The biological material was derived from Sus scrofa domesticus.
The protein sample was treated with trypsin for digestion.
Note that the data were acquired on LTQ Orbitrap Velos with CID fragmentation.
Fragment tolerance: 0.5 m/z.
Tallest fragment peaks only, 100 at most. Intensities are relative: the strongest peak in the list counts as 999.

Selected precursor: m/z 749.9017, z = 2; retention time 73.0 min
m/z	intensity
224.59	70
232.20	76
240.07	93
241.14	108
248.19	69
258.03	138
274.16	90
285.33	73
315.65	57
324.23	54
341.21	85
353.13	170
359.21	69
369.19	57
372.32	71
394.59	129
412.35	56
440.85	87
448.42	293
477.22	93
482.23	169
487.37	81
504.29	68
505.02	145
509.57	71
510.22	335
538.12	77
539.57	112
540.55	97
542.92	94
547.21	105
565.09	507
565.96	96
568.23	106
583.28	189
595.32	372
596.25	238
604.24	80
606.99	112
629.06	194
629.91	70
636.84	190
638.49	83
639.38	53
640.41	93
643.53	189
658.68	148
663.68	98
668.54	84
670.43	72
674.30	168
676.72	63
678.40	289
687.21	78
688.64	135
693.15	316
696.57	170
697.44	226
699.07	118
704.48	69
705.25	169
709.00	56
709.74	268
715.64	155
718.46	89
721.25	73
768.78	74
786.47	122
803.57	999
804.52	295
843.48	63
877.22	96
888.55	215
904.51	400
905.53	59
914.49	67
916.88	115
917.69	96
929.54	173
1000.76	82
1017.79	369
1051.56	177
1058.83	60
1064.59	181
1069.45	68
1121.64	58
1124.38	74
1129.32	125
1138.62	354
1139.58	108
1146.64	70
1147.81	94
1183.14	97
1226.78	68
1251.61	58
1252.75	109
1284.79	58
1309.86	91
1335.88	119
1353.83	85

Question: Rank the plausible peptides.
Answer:
#1 (pyro)-QIQETLAHFSLTK, 0.99

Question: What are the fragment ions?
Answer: 803.57 [y7+]; 565.09 [y10-H2O++ or b5-H2O+]; 904.51 [b8+]; 595.32 [y5+]; 1017.79 [y9+]; 1138.62 [b10+]; 804.52 [y7+ isotope]; 448.42 [y4+]; 678.40 [b6-H2O+]; 583.28 [b5+]; 1051.56 [b9+]; 696.57 [b6+]; 353.13 [b3+]; 482.23 [b4+]; 786.47 [y7-NH3+]; 1139.58 [b10+ isotope]; 509.57 [y9++]; 1146.64 [y10+]; 248.19 [y2+]; 905.53 [b8+ isotope]; 1121.64 [b10-NH3+]; 1251.61 [b11+]

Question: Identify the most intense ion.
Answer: The ion y7+ gives the peak at m/z 803.57; it corresponds to the last 7 residues (AHFSLTK), charge 1+.

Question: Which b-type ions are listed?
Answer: b3, b4, b5, b6, b8, b9, b10 and b11.

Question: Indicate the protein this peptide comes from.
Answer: Hexokinase-2 (HKDC1, A0A8D0YV73), residues 469 to 481 (shared; other genes: 12).

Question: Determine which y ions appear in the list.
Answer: y2, y4, y5, y7, y9 and y10.